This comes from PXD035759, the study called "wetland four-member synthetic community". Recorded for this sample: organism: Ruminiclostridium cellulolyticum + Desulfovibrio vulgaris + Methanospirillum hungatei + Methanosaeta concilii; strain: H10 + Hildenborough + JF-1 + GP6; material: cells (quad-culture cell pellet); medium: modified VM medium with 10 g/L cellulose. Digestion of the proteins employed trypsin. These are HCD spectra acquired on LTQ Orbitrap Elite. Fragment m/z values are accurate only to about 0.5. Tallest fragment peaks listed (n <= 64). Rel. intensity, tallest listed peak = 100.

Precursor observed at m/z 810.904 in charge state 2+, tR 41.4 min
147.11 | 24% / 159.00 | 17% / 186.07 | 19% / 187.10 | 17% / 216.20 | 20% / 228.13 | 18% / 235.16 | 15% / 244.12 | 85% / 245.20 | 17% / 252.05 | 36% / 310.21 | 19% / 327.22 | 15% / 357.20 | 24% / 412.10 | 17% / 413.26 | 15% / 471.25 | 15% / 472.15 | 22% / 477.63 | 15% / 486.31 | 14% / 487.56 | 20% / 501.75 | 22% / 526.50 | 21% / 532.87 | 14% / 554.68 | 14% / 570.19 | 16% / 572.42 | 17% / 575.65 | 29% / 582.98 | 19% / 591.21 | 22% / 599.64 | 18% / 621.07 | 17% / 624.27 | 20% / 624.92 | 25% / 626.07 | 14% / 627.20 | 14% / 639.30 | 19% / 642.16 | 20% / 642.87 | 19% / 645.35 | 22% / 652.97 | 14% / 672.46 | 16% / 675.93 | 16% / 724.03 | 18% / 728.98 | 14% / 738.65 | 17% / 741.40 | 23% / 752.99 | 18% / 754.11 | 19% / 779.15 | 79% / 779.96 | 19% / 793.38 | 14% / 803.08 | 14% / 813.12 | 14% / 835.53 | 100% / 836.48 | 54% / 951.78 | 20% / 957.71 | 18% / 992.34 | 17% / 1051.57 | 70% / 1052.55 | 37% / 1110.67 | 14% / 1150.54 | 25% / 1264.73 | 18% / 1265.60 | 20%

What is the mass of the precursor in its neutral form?
1619.793 Da, from (m/z − 1.00728) × 2.

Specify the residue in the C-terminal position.
Lysine (K).

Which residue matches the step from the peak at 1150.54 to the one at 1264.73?
Subtraction gives 114.19, which matches the residue mass of asparagine (N) (114.04).

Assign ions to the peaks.
y(1) at 147.11; imm(W) at 159.00; a(2) at 216.20; b(2) at 244.12; y(2) at 310.21; b(3) at 357.20; b(4) at 471.25; y(10)++ at 526.50; b(5) at 570.19; y(6) at 624.27; y(8) at 835.53; y(8) iso1 at 836.48; y(10) at 1051.57; y(10) iso1 at 1052.55; y(11) at 1150.54; y(12) at 1264.73

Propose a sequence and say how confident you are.
* GWINVTDPNGSGLYK (prob. 99%)

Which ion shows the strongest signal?
The ion y(8) gives the peak at m/z 835.53; it corresponds to the last 8 residues (PNGSGLYK), charge 1+.

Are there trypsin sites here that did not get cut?
Zero missed sites.

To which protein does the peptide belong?
Glycoside hydrolase family 18 (Ccel_1550, B8I276, Ruminiclostridium cellulolyticum), residues 292 to 306.